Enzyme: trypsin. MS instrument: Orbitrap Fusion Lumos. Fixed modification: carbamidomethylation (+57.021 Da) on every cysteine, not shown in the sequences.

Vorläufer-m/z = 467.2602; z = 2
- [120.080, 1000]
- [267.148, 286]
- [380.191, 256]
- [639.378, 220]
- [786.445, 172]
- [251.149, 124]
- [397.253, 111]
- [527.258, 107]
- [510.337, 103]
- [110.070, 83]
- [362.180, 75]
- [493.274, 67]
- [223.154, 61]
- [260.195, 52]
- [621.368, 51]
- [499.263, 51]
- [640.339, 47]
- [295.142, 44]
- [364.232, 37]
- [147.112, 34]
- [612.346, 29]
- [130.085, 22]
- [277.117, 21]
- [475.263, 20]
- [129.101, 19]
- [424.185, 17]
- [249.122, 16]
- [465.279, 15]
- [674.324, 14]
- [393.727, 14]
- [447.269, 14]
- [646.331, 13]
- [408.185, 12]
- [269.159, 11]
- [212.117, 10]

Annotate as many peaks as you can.
147.112 [y1 +K] | 260.195 [y2 +I] | 397.253 [y3 +H] | 510.337 [y4 +L] | 639.378 [y5 +E] | 786.445 [y6 +F] | 393.727 [y6++] | 295.142 [b2 +FF] | 424.185 [b3 +E] | 674.324 [b5 +LH] | 129.101 [y1-H2O] | 130.085 [y1-NH3] | 621.368 [y5-H2O] | 267.148 [a2] | 646.331 [a5] | 223.154 [int LH-CO] | 249.122 [int FE-CO] | 251.149 [int LH] | 277.117 [int FE] | 362.180 [int ELH-H2O] | 364.232 [int LHI] | 380.191 [int ELH] | 493.274 [int ELHI] | 527.258 [int FELH] | 110.070 [immonium H] | 120.080 [immonium F]

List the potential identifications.
FFELHIK
Confidence in the match: 99%

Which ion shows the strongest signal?
At m/z 120.080: immonium F, corresponding to the immonium ion of phenylalanine.

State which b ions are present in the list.
b2, b3 and b5.